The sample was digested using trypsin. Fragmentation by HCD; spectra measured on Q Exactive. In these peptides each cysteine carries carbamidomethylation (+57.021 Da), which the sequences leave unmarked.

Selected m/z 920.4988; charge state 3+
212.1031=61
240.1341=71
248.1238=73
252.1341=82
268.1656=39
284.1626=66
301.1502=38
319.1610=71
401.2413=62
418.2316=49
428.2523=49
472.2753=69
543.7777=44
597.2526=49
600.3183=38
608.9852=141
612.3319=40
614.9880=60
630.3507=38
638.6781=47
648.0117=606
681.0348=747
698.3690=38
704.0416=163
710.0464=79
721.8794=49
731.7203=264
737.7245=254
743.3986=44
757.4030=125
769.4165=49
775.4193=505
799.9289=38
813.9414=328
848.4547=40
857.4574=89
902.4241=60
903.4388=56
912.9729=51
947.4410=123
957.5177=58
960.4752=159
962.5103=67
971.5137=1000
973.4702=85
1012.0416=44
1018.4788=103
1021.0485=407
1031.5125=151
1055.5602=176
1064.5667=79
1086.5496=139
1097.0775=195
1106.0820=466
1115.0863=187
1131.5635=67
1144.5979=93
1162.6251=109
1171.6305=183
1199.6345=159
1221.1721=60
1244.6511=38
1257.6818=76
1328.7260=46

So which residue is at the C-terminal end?
A, that is, alanine.

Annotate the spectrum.
- y3 +SAA, 248.1238
- y4 +A, 319.1610
- y5 +V, 418.2316
- b8, 902.4241
- b9 +A, 973.4702
- b10 +I, 1086.5496
- b10++, 543.7777
- b11 +L, 1199.6345
- b11++, 600.3183
- b13++ +KD, 721.8794
- b14++ +A, 757.4030
- b15++ +I, 813.9414
- b16++ +S, 857.4574
- b18++ +EV, 971.5137
- b19++ +V, 1021.0485
- b20++ +S, 1064.5667
- b21++ +T, 1115.0863
- b22++ +L, 1171.6305
- b23++ +V, 1221.1721
- y4-H2O, 301.1502
- b16-H2O++, 848.4547
- b17-H2O++, 912.9729
- b18-H2O++, 962.5103
- b19-H2O++, 1012.0416
- b20-H2O++, 1055.5602
- b21-H2O++, 1106.0820
- b22-H2O++, 1162.6251
- VSTL internal, 401.2413
- LKDA internal, 428.2523

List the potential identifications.
KLM[+15.9949]SPEAEAILKDAISEVVSTLVASAA
Confidence: high, 99%
Lower-ranked matches: none in contention
Likely co-fragmented peptide: YISYALLAGDASVLDDR/2 at m/z 921.48, with y9 947.4410, y10 1018.4788, y11 1131.5635, y12 1244.6511